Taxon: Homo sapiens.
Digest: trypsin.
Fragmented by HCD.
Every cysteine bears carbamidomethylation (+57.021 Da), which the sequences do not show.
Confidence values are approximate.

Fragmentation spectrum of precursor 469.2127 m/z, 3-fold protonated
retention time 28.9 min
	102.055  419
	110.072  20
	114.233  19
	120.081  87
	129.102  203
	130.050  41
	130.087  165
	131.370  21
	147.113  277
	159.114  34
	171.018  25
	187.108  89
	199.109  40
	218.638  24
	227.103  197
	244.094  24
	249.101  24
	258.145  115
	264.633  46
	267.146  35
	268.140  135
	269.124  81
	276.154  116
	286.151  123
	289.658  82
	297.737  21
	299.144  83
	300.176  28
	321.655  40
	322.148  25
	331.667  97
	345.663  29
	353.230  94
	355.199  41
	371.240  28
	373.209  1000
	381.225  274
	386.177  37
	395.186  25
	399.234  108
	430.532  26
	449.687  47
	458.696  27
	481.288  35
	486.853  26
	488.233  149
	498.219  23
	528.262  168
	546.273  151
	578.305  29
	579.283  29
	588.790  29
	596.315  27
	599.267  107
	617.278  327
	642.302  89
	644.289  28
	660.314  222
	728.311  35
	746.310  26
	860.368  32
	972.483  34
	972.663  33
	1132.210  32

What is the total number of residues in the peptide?
Residues: 11.

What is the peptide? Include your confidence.
ERIM[Oxidation]NEEDPEK (99%)

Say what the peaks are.
373.209	y3
102.055	a1
617.278	y5
147.113	y1
381.225	b3-18
660.314	b5
129.102	y1-18
227.103	int(PE)
528.262	b4-18
130.087	y1-17
546.273	b4
488.233	y4
268.140	b2-18
286.151	b2
276.154	y2
258.145	y2-18
399.234	b3
599.267	y5-18
187.108	y3^2
642.302	b5-18
269.124	b2-17
264.633	b4-18^2
355.199	y3-18
199.109	int(PE-28)
321.655	b5-18^2
386.177	b6-18^2
728.311	y6-18
860.368	y7
371.240	a3
596.315	b5-64
322.148	b5-17^2
395.186	b6^2
244.094	int(NE)

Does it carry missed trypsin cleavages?
1: after R2.

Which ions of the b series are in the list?
b2, b3, b4, b5 and b6.

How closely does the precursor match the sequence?
Computed m/z 469.2136, giving -2.0 ppm error.

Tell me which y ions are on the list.
y1, y2, y3, y4, y5 and y7.